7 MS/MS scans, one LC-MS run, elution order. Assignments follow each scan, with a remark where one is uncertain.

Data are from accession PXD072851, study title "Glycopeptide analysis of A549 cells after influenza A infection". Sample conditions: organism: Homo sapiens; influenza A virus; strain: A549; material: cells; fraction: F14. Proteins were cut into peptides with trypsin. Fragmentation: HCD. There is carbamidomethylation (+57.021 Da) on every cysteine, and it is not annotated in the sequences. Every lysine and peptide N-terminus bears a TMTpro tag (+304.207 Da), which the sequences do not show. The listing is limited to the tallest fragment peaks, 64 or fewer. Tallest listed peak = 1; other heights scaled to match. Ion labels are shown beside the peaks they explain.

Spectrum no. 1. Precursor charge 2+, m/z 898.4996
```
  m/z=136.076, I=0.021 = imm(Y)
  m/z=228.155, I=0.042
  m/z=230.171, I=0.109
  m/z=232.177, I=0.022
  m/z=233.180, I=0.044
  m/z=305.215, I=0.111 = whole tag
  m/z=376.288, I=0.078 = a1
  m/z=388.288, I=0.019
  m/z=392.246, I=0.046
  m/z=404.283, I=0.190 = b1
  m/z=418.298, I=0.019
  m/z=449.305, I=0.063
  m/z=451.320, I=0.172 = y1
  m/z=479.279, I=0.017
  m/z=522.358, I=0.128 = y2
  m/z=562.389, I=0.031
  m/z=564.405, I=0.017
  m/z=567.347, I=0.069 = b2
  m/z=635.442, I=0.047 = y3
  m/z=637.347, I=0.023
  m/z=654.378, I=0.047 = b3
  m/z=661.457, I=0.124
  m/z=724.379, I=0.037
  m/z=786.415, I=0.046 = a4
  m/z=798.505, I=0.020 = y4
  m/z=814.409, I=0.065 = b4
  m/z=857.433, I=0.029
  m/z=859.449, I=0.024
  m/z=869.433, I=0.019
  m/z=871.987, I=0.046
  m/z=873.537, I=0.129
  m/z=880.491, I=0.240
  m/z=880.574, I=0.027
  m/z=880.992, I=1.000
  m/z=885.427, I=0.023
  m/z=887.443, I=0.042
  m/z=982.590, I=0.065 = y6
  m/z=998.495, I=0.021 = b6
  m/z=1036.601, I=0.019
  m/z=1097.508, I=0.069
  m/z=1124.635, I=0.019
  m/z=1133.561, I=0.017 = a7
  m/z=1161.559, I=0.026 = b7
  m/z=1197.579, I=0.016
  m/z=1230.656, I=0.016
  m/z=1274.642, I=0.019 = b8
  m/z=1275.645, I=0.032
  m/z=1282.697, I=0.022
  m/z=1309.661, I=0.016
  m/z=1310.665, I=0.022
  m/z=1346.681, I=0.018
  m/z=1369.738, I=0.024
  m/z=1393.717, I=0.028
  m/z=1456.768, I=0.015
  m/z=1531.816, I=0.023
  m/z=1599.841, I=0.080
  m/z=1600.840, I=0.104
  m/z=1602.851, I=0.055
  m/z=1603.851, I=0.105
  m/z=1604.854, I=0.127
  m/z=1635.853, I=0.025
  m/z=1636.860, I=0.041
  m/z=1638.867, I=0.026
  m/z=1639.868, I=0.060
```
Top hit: VYSCPSYIAK
Posterior probability: 0.99
Modifications: only the fixed ones
Elemental formula: C70[13C]14H132N14[15N]4O22S
Mass error: +0.6 ppm
Bonds covered: 8 of 9
Order taken from the database: P5-S6

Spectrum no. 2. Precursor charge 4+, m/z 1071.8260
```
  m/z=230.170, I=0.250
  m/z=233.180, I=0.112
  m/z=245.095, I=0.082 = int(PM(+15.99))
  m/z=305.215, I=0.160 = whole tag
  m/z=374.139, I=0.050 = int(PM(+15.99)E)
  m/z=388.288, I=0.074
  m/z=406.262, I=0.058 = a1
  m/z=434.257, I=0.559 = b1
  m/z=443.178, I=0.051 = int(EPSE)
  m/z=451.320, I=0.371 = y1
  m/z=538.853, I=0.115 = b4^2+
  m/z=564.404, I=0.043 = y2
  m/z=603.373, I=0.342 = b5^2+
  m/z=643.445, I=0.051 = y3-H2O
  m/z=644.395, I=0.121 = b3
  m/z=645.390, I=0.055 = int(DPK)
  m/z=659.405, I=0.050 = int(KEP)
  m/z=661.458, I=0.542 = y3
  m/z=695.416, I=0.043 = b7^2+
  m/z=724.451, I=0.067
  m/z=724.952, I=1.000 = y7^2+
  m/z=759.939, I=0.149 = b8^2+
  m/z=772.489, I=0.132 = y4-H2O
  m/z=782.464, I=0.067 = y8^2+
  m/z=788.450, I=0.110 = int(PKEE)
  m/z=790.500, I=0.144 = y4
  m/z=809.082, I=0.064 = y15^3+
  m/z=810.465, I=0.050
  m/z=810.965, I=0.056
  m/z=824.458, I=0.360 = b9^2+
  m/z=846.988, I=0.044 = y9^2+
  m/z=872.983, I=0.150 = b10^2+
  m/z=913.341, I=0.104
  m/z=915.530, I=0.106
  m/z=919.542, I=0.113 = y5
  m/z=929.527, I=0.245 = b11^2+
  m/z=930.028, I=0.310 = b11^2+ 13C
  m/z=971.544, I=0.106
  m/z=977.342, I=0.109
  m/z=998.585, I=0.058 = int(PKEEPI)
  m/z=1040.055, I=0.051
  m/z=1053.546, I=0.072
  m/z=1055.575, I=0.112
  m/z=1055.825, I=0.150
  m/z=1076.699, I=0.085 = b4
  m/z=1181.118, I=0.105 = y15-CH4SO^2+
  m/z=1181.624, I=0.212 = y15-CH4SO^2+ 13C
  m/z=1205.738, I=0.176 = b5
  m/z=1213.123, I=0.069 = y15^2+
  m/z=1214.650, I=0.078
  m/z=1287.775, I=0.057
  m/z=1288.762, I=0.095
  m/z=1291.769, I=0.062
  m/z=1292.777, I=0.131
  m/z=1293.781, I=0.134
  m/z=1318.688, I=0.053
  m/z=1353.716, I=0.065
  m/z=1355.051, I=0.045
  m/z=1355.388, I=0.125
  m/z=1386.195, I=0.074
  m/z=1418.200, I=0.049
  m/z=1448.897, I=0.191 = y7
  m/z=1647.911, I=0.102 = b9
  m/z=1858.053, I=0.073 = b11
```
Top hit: EPIKEPSEEPLPM(+15.99)ETEEEDPKEEPIK via the M+2 peak
Posterior probability: 0.98
Modifications: oxidation on M13
Elemental formula: C164[13C]28H309N33[15N]8O64S
Bonds covered: 17 of 25
Order taken from the database: P2-I3, P6-S7, P12-E17, P20-K21

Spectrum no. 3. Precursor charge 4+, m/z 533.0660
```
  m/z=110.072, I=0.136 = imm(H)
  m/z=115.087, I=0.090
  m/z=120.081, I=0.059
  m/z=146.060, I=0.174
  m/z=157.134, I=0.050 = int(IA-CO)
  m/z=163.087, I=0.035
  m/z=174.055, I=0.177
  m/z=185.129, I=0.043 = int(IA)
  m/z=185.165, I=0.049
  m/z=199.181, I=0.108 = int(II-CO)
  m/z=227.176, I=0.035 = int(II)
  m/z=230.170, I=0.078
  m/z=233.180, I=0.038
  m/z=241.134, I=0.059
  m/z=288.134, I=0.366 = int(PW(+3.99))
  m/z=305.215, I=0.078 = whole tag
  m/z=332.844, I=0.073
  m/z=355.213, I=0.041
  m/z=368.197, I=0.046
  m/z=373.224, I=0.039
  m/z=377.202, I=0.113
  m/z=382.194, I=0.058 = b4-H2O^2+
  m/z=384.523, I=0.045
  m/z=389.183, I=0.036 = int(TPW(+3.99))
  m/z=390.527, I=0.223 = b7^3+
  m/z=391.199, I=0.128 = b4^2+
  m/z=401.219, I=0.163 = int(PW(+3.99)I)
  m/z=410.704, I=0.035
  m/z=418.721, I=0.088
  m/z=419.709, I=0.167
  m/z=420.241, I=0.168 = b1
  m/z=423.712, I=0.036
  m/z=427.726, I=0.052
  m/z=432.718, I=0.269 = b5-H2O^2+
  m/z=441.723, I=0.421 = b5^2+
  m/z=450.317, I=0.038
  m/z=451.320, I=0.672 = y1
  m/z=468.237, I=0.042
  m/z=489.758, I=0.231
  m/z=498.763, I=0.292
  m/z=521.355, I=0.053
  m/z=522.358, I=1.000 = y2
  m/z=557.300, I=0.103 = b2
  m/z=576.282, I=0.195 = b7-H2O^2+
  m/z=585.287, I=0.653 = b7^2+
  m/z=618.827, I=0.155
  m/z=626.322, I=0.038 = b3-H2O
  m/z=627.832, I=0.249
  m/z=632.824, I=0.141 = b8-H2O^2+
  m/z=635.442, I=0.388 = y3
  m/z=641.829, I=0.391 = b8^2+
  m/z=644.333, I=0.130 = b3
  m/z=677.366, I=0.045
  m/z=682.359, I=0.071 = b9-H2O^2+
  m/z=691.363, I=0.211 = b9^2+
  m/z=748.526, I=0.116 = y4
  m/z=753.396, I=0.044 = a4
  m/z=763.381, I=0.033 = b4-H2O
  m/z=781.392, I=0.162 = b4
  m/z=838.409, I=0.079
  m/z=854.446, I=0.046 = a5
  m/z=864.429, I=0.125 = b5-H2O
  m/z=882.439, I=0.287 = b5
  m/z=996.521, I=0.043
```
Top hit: DHSHTPW(+3.99)IVIIAK
Posterior probability: 0.90
Modifications: oxidation to kynurenine on W7
Elemental formula: C86[13C]14H159N21[15N]4O25
Mass error: +2.8 ppm
Bonds covered: 11 of 12
Order taken from the database: P6-W7

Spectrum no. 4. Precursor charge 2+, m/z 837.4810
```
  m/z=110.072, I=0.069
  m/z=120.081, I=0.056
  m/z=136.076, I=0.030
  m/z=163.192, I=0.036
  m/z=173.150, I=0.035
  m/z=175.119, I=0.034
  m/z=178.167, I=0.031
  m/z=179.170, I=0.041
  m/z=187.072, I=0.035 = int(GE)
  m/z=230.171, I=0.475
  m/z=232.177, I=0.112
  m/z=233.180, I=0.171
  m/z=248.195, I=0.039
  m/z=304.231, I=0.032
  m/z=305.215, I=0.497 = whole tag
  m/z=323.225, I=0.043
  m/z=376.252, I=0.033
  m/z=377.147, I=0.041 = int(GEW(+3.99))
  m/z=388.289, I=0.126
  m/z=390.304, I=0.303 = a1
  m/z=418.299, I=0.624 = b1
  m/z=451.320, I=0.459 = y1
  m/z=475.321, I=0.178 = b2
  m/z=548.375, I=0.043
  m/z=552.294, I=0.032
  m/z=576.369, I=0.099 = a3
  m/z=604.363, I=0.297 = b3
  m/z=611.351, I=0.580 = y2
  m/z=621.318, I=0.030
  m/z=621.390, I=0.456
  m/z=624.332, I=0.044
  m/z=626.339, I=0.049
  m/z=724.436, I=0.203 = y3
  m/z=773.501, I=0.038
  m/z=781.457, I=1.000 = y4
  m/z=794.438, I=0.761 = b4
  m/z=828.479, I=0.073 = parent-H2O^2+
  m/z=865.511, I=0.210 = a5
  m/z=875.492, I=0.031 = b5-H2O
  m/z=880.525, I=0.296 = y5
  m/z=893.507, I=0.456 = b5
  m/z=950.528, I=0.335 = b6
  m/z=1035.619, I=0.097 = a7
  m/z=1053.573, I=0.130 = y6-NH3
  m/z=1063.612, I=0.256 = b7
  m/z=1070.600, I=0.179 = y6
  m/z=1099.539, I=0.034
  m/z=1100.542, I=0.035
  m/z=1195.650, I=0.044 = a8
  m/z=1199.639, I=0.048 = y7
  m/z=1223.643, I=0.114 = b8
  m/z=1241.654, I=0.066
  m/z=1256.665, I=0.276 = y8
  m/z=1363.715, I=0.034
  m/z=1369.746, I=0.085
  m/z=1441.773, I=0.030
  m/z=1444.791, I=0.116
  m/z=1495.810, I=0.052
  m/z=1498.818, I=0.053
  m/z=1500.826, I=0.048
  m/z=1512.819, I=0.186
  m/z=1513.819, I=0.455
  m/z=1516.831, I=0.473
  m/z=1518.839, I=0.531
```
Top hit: LGEW(+3.99)VGLCK
Posterior probability: 0.90
Modifications: oxidation to kynurenine on W4
Elemental formula: C63[13C]14H126N14[15N]4O20S
Mass error: +0.4 ppm
Bonds covered: 8 of 8
Order taken from the database: none

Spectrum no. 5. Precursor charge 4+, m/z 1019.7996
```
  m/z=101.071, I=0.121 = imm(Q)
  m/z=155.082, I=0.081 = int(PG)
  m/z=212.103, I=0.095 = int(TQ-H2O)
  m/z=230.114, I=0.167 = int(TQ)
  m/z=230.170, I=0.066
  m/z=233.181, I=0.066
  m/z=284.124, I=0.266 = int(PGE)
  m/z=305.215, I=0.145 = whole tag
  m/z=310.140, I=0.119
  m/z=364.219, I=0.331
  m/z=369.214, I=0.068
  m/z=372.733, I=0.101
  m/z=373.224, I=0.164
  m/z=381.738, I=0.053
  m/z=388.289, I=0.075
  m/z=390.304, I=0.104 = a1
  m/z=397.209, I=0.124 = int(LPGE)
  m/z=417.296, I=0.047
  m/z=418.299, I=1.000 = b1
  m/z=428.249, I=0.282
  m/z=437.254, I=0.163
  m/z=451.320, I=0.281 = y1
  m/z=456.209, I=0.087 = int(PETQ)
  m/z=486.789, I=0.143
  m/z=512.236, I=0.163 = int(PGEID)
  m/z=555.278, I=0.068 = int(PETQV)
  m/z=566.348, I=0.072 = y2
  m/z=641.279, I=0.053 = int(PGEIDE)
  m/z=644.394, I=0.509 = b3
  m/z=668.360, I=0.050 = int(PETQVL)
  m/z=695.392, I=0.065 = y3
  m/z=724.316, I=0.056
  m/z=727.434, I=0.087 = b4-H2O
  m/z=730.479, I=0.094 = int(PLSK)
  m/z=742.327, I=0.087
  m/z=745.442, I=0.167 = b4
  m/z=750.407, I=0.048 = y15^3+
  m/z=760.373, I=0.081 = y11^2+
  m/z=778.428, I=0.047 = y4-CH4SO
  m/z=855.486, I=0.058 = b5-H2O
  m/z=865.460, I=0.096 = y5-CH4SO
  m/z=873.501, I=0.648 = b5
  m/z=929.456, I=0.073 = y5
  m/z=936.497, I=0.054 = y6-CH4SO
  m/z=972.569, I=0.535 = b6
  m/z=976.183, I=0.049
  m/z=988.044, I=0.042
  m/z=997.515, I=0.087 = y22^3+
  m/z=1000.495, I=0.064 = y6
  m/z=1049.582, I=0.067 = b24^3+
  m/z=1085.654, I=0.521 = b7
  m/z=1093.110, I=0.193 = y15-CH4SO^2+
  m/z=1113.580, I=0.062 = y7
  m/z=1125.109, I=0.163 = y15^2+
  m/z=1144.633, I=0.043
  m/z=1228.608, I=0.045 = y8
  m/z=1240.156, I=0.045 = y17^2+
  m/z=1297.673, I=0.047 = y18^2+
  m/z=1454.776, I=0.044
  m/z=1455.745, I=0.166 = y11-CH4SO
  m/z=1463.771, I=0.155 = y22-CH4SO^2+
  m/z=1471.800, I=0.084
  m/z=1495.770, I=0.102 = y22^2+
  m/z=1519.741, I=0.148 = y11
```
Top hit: LPETQVLPGEIDETPLSKPGHDLASM(+15.99)EDK via the M+1 peak
Posterior probability: 0.99
Modifications: oxidation on M26
Elemental formula: C160[13C]21H295N37[15N]6O59S
Bonds covered: 17 of 28
Order taken from the database: P2-E3, P8-I11, E13-T14, P15-K18, P19-H21, S25-M26

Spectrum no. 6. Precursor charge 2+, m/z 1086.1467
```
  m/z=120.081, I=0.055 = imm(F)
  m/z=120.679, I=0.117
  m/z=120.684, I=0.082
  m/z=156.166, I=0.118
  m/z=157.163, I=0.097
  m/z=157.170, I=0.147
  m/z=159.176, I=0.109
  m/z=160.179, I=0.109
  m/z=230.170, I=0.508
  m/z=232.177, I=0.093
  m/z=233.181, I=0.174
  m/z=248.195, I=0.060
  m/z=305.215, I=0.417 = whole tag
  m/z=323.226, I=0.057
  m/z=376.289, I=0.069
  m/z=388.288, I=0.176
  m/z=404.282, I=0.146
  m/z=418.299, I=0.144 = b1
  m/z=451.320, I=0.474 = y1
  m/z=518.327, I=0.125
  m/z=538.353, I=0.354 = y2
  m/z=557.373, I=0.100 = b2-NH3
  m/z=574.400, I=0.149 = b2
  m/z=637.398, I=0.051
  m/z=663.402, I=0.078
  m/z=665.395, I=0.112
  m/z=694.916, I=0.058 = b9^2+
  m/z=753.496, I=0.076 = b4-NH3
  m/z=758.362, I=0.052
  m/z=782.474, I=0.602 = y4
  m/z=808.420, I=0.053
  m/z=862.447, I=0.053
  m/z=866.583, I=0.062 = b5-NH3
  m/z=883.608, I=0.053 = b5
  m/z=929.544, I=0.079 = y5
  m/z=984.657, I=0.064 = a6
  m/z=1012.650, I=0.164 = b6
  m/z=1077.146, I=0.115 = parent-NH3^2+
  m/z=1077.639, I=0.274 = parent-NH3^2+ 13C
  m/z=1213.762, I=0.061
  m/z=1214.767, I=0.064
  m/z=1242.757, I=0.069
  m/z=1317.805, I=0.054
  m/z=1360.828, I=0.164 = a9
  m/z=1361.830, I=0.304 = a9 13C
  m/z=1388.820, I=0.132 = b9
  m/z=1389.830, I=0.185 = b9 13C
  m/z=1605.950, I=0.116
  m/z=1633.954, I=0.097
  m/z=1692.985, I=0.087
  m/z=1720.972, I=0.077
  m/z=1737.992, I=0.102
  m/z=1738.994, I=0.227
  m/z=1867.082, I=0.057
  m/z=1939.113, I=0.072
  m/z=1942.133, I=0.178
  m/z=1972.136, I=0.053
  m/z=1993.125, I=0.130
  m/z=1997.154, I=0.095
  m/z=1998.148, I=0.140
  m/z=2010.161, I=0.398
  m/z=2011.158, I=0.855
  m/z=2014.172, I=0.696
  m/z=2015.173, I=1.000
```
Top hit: IRPVIEQTFPFSK via the M+1 peak
Posterior probability: 0.75
Runners-up: IRPVIEQ(+0.98)TFPFSK (0.15)
Deamidation and a 13C precursor both add about 1 Da.

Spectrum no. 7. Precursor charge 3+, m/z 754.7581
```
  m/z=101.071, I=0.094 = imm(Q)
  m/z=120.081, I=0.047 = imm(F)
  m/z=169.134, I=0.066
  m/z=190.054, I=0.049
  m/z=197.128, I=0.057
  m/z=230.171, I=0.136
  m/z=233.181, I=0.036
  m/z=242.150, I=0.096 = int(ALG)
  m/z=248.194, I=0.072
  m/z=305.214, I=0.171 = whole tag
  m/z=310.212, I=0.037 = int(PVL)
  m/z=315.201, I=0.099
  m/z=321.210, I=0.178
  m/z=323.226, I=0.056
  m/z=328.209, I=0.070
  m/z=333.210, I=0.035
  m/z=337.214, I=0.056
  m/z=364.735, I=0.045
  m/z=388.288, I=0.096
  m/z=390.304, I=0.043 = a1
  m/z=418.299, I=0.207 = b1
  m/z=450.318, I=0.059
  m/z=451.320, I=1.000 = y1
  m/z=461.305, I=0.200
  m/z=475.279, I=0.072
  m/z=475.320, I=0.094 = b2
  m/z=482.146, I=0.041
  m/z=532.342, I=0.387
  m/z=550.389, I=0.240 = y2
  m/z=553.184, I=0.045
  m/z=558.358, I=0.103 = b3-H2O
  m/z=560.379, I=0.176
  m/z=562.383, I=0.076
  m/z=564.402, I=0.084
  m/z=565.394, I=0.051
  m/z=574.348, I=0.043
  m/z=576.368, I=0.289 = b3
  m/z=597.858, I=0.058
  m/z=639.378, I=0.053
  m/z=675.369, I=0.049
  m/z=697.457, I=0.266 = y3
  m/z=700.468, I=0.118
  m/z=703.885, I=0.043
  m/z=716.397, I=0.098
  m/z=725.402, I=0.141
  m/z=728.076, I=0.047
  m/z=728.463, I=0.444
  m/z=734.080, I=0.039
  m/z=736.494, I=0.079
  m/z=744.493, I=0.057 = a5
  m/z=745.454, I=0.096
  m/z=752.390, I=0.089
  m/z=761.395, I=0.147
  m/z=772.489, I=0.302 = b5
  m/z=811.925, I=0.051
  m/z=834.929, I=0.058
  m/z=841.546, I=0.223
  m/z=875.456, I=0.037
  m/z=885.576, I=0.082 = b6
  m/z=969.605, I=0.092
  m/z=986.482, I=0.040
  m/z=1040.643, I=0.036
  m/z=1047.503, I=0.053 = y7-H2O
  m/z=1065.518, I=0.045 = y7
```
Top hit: LGTPVLQALGDGDFVK, carrying an aluminium ion in place of three protons (+23.958 Da) at an undetermined site
Posterior probability: 0.90